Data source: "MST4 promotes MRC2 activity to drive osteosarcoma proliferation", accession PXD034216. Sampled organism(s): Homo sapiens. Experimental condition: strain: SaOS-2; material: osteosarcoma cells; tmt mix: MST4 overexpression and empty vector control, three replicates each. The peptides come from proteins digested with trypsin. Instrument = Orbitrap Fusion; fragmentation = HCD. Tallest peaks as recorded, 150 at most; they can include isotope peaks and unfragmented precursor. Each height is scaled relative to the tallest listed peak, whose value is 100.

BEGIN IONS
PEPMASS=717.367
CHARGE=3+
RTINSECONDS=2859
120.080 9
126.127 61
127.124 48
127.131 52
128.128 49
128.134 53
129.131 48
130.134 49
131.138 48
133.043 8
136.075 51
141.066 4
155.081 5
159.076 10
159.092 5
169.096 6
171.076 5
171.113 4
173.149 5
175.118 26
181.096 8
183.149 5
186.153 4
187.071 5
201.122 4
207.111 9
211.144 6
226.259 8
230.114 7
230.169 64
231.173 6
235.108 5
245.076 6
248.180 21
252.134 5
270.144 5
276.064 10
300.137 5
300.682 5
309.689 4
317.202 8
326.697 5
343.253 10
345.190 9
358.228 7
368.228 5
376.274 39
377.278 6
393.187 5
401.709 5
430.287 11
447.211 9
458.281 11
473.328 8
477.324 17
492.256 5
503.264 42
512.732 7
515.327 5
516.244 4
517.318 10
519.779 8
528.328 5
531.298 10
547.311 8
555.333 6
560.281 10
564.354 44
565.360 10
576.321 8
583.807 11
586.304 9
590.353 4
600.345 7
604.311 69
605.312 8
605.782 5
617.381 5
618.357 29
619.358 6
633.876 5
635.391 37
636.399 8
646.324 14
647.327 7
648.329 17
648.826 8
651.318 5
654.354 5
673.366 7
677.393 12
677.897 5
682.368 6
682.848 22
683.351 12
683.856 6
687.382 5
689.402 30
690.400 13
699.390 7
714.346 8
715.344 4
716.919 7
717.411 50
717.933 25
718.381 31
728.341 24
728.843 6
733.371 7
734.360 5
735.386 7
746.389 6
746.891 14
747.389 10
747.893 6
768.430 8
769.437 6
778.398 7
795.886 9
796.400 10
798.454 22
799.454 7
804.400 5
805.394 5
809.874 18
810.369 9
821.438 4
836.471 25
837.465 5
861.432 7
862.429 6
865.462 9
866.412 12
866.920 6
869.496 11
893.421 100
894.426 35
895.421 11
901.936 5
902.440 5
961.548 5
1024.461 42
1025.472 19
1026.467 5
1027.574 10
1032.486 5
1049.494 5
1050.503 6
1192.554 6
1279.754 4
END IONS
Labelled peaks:
- y1, 376.274
- y2, 477.324
- y3, 564.354
- y4, 635.391
- y5, 798.454
- y6, 869.496
- b1, 343.253
- b2, 430.287
- b3, 517.318
- b4, 618.357
- b5, 778.398
- b6, 893.421
- b7, 1024.461
- y4-H2O, 617.381
- y4-NH3 2+, 309.689
- b9-H2O, 1192.554
- int SAA, 230.114
- imm(C(cam)), 133.043
- imm(Y), 136.075
- cleaved tag, 230.169
- reporter, 126.127
- reporter, 127.124
- reporter, 127.131
- reporter, 128.128
- reporter, 128.134
- reporter, 129.131
- reporter, 130.134
- reporter, 131.138
- cleaved tag iso1, 231.173
- y1 iso1, 377.278
- y3 iso1, 565.360
- b4 iso1, 619.358
- y4 iso1, 636.399
- y5 iso1, 799.454
- b6 iso1, 894.426
- b7 iso1, 1025.472
- b7 iso2, 1026.467
Possible peptides:
1. (tmt)-ISSTC(cam)DMVSAAYASTK(tmt), confident
Mods: a TMT 6/10/11-plex tag on the N-terminus, carbamidomethylation on C5 and a TMT 6/10/11-plex tag on K16
Formula: C85[13C]8H154N20[15N]2O31S2
Calculated monoisotopic mass: 2149.0801 Da
Matched intensity: 49%
Backbone bonds with an ion: 13 of 15
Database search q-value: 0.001
Source protein: Perilipin-3 (PLIN3, O60664)
Species: Homo sapiens
Peptide ends: one end was not made by the enzyme